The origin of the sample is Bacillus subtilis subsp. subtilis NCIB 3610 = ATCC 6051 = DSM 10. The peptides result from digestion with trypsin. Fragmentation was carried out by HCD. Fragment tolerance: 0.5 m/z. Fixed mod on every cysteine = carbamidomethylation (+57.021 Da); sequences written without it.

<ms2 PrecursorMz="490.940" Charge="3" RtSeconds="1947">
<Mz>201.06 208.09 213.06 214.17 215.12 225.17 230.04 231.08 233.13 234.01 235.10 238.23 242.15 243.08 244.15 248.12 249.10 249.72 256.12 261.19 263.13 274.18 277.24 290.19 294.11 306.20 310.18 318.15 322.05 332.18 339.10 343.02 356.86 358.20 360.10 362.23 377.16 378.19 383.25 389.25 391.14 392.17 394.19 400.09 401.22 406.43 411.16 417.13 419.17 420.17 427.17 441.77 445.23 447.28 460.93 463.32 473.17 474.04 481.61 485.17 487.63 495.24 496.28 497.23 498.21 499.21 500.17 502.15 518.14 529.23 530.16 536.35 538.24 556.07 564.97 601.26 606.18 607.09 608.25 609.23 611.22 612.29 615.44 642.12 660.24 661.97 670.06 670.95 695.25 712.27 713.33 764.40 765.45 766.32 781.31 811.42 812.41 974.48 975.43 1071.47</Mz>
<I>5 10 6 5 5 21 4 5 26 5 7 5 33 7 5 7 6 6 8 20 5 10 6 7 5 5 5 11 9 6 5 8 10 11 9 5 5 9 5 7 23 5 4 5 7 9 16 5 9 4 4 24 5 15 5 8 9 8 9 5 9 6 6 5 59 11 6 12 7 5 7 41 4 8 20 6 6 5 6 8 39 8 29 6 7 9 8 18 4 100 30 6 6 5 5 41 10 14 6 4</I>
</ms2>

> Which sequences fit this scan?
LQTGPYVTISHVR
ID confidence: 99%

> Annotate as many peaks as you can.
b2 = 242.15, y2-H2O = 256.12, y2 = 274.18, b3 = 343.02, y6²⁺ = 356.86, y3-NH3 = 394.19, b4 = 400.09, y7²⁺ = 406.43, y3 = 411.16, y8²⁺ or b9²⁺ = 487.63, y4 = 498.21, y4 M+1 = 499.21, y9²⁺ = 536.35, y10²⁺ = 564.97, y5 = 611.22, y5 M+1 = 612.29, y11²⁺ = 615.44, b6 = 660.24, y6 = 712.27, y6 M+1 = 713.33, y7 = 811.42, y7 M+1 = 812.41, y8 = 974.48, y8 M+1 = 975.43, y9 = 1071.47

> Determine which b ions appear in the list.
b2, b3, b4 and b6.

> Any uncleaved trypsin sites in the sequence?
Zero missed sites.

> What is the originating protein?
Bacillaene synthase dehydratase PksH (pksH, P40805), residues 96 to 108.